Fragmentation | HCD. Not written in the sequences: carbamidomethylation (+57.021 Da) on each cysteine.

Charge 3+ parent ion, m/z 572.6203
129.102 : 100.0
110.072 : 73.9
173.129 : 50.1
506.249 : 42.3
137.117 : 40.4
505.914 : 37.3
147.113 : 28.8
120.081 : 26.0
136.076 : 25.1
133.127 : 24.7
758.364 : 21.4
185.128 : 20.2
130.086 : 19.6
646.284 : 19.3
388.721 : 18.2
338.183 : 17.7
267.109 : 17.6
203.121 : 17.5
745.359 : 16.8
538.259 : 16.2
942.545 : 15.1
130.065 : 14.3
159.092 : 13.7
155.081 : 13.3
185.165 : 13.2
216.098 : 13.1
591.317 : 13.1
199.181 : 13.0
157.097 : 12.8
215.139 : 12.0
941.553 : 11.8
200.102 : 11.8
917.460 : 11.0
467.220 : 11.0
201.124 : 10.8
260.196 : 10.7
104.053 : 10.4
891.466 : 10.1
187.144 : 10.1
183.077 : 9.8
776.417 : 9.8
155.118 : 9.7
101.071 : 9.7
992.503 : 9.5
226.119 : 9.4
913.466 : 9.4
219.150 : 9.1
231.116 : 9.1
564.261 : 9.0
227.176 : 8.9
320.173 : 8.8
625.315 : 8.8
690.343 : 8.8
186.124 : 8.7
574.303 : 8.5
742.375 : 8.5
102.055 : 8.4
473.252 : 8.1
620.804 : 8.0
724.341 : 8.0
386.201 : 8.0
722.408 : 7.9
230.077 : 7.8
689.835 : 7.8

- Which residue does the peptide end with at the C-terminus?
  K = lysine.

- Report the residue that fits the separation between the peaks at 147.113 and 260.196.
  The interval measures 113.083 and matches leucine or isoleucine (L/I), residue mass 113.084.

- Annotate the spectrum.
  147.11 = y1+ | 260.20 = y2+ | 591.32 = y5+ | 388.72 = y7++ | 891.47 = y8+ | 992.50 = y9+ | 625.32 = y11++ | 689.84 = y12++ | 758.36 = y13++ | 505.91 = y13+++ | 201.12 = b2+ | 338.18 = b3+ | 467.22 = b4+ | 538.26 = b5+ | 724.34 = b6+ | 129.10 = y1-H2O+ | 130.09 = y1-NH3+ | 320.17 = b3-H2O+ | 173.13 = a2+ | 386.20 = int. GKEA | 102.06 = immonium E | 104.05 = immonium M | 110.07 = immonium H | 159.09 = immonium W | 506.25 = y13+++ iso1

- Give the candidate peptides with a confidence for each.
  SIHEAWTDGKEAMLK [very high]